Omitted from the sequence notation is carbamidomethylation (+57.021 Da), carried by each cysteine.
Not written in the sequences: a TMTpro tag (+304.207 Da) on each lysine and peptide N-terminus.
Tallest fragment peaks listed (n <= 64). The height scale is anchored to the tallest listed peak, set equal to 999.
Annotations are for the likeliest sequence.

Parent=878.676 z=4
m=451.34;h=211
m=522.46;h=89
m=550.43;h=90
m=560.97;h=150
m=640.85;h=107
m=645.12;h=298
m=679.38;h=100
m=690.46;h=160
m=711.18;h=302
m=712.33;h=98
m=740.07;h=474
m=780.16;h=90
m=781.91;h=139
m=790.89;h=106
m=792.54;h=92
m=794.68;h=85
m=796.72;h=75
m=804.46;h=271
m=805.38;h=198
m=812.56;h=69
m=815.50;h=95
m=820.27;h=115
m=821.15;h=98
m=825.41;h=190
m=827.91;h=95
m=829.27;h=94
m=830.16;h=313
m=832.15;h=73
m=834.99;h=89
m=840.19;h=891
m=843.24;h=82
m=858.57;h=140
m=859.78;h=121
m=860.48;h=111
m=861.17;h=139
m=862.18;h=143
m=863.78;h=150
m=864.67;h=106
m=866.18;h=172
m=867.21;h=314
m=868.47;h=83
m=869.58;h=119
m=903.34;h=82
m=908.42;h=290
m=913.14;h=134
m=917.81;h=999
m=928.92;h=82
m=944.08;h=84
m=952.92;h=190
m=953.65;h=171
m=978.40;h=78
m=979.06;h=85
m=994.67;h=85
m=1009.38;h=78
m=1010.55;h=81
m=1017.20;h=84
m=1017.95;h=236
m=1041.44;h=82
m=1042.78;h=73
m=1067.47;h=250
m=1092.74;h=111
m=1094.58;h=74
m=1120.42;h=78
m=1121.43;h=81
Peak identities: 522.46: y4, 908.42: y8, 1009.38: y9 +T, 825.41: y14++, 917.81: y16++ +PS, 952.92: y17++ +A, 711.18: b4, 1120.42: b8, 740.07: b11++ +CVV, 1094.58: b18++, 712.33: b4 13C
Putative IDs:
- AS(ph)PAPAQLCVVEAPSEPVEWTGAEESLFR (high)
PTMs: phosphorylation on S2
Calculated mass: 3510.6703 Da
Matched intensity: 27%
Bonds covered: 10 of 28
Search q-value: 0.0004
Species: Mus musculus

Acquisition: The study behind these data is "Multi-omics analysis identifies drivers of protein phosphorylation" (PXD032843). Sample source (organism): Mus musculus. The proteins had been digested by trypsin. The method of fragmentation was CID. Fragment masses are of low resolution, good to about 0.5 m/z.